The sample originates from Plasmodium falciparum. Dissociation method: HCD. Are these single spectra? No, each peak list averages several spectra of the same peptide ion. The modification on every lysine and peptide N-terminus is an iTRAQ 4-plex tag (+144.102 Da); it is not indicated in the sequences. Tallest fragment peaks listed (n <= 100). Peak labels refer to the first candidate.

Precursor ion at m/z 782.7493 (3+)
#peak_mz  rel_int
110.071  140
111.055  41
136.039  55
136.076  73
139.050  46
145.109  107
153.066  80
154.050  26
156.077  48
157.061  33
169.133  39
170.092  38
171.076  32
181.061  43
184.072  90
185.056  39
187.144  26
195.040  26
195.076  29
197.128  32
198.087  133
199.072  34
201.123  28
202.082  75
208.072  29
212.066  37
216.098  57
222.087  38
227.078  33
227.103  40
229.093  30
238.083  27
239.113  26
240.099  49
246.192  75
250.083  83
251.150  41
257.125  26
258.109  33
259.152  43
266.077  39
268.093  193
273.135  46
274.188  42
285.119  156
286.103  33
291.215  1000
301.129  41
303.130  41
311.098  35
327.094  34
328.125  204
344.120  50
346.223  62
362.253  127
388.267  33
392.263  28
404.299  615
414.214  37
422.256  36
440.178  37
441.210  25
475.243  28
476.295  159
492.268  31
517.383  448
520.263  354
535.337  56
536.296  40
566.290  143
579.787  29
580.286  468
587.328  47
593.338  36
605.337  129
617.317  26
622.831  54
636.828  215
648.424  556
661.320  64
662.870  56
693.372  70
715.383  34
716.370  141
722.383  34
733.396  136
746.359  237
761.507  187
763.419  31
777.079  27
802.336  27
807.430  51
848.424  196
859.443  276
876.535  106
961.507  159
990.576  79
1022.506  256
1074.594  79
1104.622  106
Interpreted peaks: y1 +K 291.22, y2 +A 362.25, y3 +N 476.30, y4 +E 605.34, y5 +Q 733.40, y6 +D 848.42, y7 +L 961.51, y8 +L 1074.59, y10(2+) +HL 662.87, b1 +N 259.15, b3 +FN 520.26, b4 +P 617.32, b5 +E 746.36, b6 +I 859.44, b7 +Y 1022.51, b8(2+) +H 580.29, b9(2+) +L 636.83, b10(2+) +L 693.37, b12(2+) +LD 807.43, y1-NH3 274.19, y4-H2O 587.33, y5-H2O 715.38, y5-NH3 716.37, a3 492.27, p-NH3(3+) 777.08, int PE 227.10, int QE-H2O 240.10, int HL 251.15, int QE 258.11, int YH-CO 273.14, int YH 301.13, int IYH 414.21, immonium H 110.07, immonium Y 136.08, cleaved tag 145.11
Putative peptide: NFNPEIYHLLLDQENAK 99%
Share of listed intensity explained: 49%